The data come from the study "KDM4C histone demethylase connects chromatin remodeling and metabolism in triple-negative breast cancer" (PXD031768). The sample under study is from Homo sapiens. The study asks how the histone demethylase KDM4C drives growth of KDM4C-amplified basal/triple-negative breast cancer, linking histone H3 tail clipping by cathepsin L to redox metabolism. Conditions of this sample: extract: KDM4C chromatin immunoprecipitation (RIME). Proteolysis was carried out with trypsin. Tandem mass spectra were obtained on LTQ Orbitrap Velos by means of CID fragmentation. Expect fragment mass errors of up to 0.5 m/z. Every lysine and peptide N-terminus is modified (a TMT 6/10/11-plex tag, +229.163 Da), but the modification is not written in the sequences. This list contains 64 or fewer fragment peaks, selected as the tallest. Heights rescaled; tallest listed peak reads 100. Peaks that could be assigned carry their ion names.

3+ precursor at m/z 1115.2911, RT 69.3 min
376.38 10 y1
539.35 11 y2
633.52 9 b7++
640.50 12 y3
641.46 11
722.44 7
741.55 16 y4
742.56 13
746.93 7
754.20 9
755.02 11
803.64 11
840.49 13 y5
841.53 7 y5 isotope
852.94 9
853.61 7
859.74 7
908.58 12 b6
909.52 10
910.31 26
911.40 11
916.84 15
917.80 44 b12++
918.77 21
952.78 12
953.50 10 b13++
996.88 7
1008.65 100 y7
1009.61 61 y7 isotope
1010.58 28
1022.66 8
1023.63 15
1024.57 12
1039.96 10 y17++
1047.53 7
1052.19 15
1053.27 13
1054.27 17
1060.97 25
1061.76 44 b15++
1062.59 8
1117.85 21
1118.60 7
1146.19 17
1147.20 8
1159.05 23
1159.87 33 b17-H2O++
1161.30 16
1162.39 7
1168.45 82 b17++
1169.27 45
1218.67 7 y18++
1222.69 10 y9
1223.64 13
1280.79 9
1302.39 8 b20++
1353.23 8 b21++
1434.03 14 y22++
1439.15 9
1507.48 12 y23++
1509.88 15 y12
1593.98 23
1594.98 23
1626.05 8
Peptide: TFTVTEKP(ox)EVIDASELTPAVTTYK
Certainty: medium, 70%